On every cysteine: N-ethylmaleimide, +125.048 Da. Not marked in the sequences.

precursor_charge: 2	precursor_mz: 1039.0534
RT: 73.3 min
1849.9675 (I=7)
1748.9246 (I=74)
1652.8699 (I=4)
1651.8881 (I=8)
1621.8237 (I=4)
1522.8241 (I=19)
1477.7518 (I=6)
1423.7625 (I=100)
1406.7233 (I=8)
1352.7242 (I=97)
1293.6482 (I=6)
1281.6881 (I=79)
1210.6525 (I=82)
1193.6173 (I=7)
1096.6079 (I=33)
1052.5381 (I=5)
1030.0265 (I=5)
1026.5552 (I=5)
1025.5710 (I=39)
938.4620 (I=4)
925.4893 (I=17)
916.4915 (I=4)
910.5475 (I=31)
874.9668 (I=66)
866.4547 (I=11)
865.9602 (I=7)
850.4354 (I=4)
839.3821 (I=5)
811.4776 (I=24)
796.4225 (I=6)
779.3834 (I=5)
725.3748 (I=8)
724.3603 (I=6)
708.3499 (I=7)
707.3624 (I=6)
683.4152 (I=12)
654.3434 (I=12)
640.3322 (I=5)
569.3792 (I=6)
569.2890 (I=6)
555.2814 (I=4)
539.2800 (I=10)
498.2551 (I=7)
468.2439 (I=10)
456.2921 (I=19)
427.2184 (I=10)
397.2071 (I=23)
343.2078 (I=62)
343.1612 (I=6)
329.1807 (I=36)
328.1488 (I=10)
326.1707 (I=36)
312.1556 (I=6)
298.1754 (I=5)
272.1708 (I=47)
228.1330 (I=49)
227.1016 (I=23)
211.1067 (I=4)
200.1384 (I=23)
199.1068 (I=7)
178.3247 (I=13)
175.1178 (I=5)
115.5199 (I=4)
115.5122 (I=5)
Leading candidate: NITPEVAAANADVQNIIAPR
Assignment confidence: very strong, 99%
Other candidates: -
Monoisotopic mass: 2076.0964 Da
Precursor error: -2.0 ppm
Matched intensity: 93%
Cleavages seen: 18 of 19
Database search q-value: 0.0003
Protein: BY PROTMAP: gi|472583864|gb|EMS21480.1| Ras GTPase-activating protein [Rhodosporidium toruloides NP11] gi|647403649|emb|CDR49740.1| RHTO0S31e00562g1_1 [Rhodosporidium toruloides] (FGENESH: predicted gene_16.47, A0A0K3CRN1)
Protein positions: 260-279
Species: Rhodotorula toruloides
Assignments:
y1	175.12
y2	272.17
y3	343.21
y4	456.29
y5	569.38
y6	683.42
y7	811.48
y8	910.55
y9	1025.57
y10	1096.61
y11	1210.65
y12	1281.69
y13	1352.72
y14	1423.76
y15	1522.82
y16	1651.89
y17	1748.92
y17^2	874.97
y18	1849.97
y18^2	925.49
b2	228.13
b3	329.18
b5	555.28
b6	654.34
b7	725.37
b8	796.42
b11	1052.54
b16	1621.82
y11-NH3	1193.62
y14-NH3	1406.72
y17-H2O^2	865.96
y17-NH3^2	866.45
y18-H2O^2	916.49
b2-NH3	211.11
b3-NH3	312.16
b7-NH3	708.35
b8-NH3	779.38
b9-NH3	850.44
a2	200.14
internal TP	199.11
internal PE	227.10
internal PEV	326.17
internal TPE	328.15
internal DVQ	343.16
internal PEVA	397.21
internal TPEV	427.22
internal PEVAA	468.24
internal PEVAAA	539.28

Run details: Species listed for the study: Yarrowia lipolytica and Rhodotorula toruloides. Experimental condition: strain: IFO0880; material: cells; method: label-free data-dependent acquisition, Orbitrap Fusion Lumos. The peptides result from digestion with trypsin. Fragmentation | HCD.